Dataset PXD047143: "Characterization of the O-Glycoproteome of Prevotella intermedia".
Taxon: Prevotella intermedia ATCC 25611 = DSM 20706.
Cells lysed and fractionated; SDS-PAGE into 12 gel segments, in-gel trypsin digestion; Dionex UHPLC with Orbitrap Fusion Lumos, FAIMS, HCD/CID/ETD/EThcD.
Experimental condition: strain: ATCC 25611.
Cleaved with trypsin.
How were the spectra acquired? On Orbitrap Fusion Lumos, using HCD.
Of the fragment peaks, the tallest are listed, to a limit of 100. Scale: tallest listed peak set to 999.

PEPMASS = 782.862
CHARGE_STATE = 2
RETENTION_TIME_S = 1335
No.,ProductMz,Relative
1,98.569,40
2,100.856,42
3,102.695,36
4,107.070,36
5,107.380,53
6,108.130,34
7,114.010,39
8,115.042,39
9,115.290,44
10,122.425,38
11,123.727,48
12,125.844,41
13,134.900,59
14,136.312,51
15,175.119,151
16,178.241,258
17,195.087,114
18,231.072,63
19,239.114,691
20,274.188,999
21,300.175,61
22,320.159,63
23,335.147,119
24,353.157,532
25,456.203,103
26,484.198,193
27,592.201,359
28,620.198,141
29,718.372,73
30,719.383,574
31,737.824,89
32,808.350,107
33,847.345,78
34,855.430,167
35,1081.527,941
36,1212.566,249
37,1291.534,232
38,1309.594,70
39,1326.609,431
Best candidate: THNMPEHSIEDVR
Match probability: 0.99
Also possible: n/a
Modified residues: none | Calculated monoisotopic mass: 1563.7100 Da | Bond coverage: 7 of 12 | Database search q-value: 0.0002
Peak assignments:
mz,ion
274.188,y2
1081.527,y9
239.114,b2
353.157,b3
1326.609,y11
1212.566,y10
1291.534,b11
484.198,b4
855.430,y7
175.119,y1
335.147,b3-H2O
456.203,a4
847.345,b7
718.372,y6
1309.594,y11-NH3